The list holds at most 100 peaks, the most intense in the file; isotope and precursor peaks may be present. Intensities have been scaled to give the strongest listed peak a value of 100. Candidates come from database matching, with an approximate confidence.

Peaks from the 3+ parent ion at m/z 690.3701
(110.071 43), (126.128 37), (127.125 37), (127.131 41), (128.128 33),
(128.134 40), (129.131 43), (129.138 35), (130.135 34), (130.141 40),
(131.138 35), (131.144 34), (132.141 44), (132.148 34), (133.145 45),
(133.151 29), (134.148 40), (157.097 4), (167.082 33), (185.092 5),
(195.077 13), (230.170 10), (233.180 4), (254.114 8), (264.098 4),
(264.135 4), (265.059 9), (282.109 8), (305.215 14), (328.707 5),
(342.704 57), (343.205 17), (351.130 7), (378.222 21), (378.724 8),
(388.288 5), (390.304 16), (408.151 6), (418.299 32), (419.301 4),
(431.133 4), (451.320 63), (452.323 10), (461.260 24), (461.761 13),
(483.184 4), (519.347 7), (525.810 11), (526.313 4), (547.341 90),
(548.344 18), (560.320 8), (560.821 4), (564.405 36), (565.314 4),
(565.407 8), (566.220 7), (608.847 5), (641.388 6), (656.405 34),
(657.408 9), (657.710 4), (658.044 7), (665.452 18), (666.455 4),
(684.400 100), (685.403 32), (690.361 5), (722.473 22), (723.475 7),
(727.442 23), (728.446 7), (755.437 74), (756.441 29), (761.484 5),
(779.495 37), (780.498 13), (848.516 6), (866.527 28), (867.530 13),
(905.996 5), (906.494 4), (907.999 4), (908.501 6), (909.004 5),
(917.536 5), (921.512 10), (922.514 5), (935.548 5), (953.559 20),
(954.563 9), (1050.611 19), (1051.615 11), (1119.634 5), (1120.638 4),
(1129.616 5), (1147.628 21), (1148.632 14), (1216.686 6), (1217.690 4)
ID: [TMTpro]-IEHAPS[Phospho]PSSGGTLK[TMTpro]
ID confidence: 0.99
Not ruled out: none
PTMs: a TMTpro tag on the N-terminus, phosphorylation on S6 and a TMTpro tag on K14; Formula: C75[13C]14H148N19[15N]4O30P; Intensity explained: 91%; Backbone bonds with an ion: 12 of 13; Protein match: Cyclin-dependent kinase 13 (CDK13, Q14004); Organism: Homo sapiens; Order not fixed by the main ion series: P5-S6
Annotation: 451.320 -> y1; 564.405 -> y2; 665.452 -> y3; 722.473 -> y4; 779.495 -> y5; 866.527 -> y6; 953.559 -> y7; 1050.611 -> y8; 525.810 -> y8(2+); 418.299 -> b1; 547.341 -> b2; 684.400 -> b3; 342.704 -> b3(2+); 755.437 -> b4; 378.222 -> b4(2+); 761.484 -> y5-H2O; 848.516 -> y6-H2O; 935.548 -> y7-H2O; 1119.634 -> y9-H3PO4; 560.320 -> y9-H3PO4(2+); 1216.686 -> y10-H3PO4; 608.847 -> y10-H3PO4(2+); 921.512 -> b6-H3PO4; 461.260 -> b6-H3PO4(2+); 390.304 -> a1; 519.347 -> a2; 656.405 -> a3; 727.442 -> a4; 657.710 -> p-H3PO4(3+); 157.097 -> int(PS-CO); 167.082 -> int(PS-H2O); 185.092 -> int(PS); 265.059 -> int(PS[Phospho]); 110.071 -> imm(H); 305.215 -> whole tag; 126.128 -> reporter ion; 127.125 -> reporter ion; 127.131 -> reporter ion; 128.128 -> reporter ion; 128.134 -> reporter ion; 129.131 -> reporter ion; 129.138 -> reporter ion; 130.135 -> reporter ion; 130.141 -> reporter ion; 131.138 -> reporter ion; 131.144 -> reporter ion; 132.141 -> reporter ion; 132.148 -> reporter ion; 133.145 -> reporter ion; 133.151 -> reporter ion; 134.148 -> reporter ion; 343.205 -> b3(2+) 13C; 378.724 -> b4(2+) 13C; 419.301 -> b1 13C; 452.323 -> y1 13C; 461.761 -> b6-H3PO4(2+) 13C; 526.313 -> y8(2+) 13C; 548.344 -> b2 13C; 560.821 -> y9-H3PO4(2+) 13C; 565.407 -> y2 13C; 657.408 -> a3 13C; 658.044 -> p-H3PO4(3+) 13C; 666.455 -> y3 13C; 685.403 -> b3 13C; 723.475 -> y4 13C; 728.446 -> a4 13C; 756.441 -> b4 13C; 780.498 -> y5 13C; 867.530 -> y6 13C; 922.514 -> b6-H3PO4 13C; 954.563 -> y7 13C; 1051.615 -> y8 13C; 1120.638 -> y9-H3PO4 13C; 1217.690 -> y10-H3PO4 13C

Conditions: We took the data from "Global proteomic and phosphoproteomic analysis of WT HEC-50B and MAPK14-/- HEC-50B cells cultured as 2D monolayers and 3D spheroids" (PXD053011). Sample source (organism): Homo sapiens. The digestion used trypsin. Which instrument and fragmentation? Orbitrap Exploris 480 and HCD.